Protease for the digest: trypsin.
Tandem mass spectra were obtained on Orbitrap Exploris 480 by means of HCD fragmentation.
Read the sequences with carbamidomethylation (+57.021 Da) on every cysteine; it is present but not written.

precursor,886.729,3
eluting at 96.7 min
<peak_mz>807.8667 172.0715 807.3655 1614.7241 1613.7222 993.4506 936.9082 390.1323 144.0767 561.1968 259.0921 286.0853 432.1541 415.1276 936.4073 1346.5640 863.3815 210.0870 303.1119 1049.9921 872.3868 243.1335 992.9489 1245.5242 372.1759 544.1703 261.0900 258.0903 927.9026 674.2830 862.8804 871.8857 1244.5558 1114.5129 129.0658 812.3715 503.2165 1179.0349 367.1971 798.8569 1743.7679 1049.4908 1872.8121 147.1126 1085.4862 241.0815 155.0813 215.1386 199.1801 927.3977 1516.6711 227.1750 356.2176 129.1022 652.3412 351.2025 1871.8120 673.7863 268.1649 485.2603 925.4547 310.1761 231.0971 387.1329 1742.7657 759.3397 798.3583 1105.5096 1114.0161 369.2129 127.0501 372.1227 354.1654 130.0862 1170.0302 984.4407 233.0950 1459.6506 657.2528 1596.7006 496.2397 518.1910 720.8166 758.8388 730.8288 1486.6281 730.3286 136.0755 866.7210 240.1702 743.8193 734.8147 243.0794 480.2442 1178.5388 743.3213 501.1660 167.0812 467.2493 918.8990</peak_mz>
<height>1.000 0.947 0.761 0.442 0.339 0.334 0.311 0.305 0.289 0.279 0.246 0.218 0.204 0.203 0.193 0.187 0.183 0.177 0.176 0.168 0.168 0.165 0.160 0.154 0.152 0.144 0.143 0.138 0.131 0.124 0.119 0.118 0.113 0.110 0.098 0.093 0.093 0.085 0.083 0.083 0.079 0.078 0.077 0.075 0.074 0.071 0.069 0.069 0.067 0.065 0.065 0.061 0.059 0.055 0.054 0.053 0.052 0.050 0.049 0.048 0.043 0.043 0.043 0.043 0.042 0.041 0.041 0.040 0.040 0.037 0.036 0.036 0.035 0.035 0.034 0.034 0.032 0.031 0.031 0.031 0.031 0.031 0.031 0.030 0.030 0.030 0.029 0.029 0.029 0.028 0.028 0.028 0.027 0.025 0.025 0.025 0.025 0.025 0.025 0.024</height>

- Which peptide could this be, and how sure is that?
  {"(carb)-QMEELIEEPGLTCCICREGYK": 0.90}

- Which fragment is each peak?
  {"129.1022": "y1-H2O+", "130.0862": "y1-NH3+", "136.0755": "Imm-Y", "144.0767": "a1+", "147.1126": "y1+", "155.0813": "int PG", "172.0715": "b1+", "199.1801": "int LI-CO", "215.1386": "int LT", "227.1750": "int LI", "231.0971": "int EE-CO", "233.0950": "int ME-CO", "241.0815": "int EE-H2O", "243.0794": "int ME-H2O", "243.1335": "int EL", "259.0921": "int EE", "261.0900": "int ME", "268.1649": "int PGL", "286.0853": "b2-NH3+", "303.1119": "b2+", "310.1761": "y2+", "354.1654": "int EEL-H2O", "356.2176": "int ELI", "367.1971": "y3+", "369.2129": "int PGLT", "372.1227": "int MEE-H2O", "372.1759": "int EEL", "390.1323": "int MEE", "415.1276": "b3-NH3+", "432.1541": "b3+", "485.2603": "int EELI", "496.2397": "y4+", "503.2165": "int MEEL", "544.1703": "b4-NH3+", "561.1968": "b4+", "652.3412": "y5+", "657.2528": "b5-NH3+", "673.7863": "y10++", "674.2830": "b5+", "730.3286": "y11++", "730.8288": "y11++ 13C", "758.8388": "y12++", "759.3397": "y12++ 13C", "798.3583": "y13-H2O++", "798.8569": "y13-NH3++", "807.3655": "y13++", "807.8667": "y13++ 13C", "812.3715": "y6+", "862.8804": "y14-H2O++", "863.3815": "y14-H2O++ 13C", "871.8857": "y14++", "872.3868": "y14++ 13C", "925.4547": "y7+", "927.3977": "y15-H2O++", "927.9026": "y15-NH3++", "936.4073": "y15++", "936.9082": "y15++ 13C", "984.4407": "y16-NH3++", "992.9489": "y16++", "993.4506": "y16++ 13C", "1049.4908": "y17++", "1049.9921": "y17++ 13C", "1085.4862": "y8+", "1105.5096": "y18-NH3++", "1114.0161": "y18++", "1170.0302": "y19-NH3++", "1178.5388": "y19++", "1245.5242": "y9+", "1346.5640": "y10+", "1459.6506": "y11+", "1516.6711": "y12+", "1596.7006": "y13-NH3+", "1613.7222": "y13+", "1614.7241": "y13+ 13C", "1742.7657": "y14+", "1743.7679": "y14+ 13C", "1871.8120": "y15+", "1872.8121": "y15+ 13C"}

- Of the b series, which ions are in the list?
  b1, b2, b3, b4 and b5.

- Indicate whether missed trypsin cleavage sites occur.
  The sequence shows 1: after R17.

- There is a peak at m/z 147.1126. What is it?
  Peak m/z 147.1126 -> y1+: the last residue (K), charge 1+.

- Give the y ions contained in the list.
  y1, y2, y3, y4, y5, y6, y7, y8, y9, y10, y11, y12, y13, y14, y15, y16, y17, y18 and y19.